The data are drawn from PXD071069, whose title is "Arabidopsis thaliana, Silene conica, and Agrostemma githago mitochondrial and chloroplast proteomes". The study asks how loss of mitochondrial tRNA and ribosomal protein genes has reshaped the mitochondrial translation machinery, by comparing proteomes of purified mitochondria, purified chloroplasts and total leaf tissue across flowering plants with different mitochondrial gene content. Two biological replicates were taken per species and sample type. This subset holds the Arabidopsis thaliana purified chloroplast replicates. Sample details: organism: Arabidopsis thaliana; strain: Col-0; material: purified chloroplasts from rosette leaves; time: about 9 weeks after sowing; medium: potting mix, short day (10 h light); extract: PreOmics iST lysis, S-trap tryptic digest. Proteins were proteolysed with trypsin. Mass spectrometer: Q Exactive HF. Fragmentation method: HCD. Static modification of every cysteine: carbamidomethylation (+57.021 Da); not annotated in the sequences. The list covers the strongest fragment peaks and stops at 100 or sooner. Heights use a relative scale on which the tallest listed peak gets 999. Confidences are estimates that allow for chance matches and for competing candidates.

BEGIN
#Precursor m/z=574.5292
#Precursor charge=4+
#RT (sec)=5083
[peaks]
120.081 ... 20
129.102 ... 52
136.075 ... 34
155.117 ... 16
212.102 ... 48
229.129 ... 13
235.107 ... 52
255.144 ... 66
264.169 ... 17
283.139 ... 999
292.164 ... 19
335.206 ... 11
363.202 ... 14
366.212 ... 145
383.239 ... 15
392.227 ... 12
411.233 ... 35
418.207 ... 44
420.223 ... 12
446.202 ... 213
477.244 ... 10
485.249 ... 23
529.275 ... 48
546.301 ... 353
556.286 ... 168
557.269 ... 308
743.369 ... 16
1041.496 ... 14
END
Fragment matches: {"1041.496": "y9", "743.369": "y14^2+", "129.102": "y1-18", "546.301": "y5-17", "235.107": "a2", "120.081": "immonium F", "136.075": "immonium Y"}
Top candidate: DFYSSPLTASGKPHDETMLAK
P(correct): 60%
Precursor neutral mass: 2294.088 Da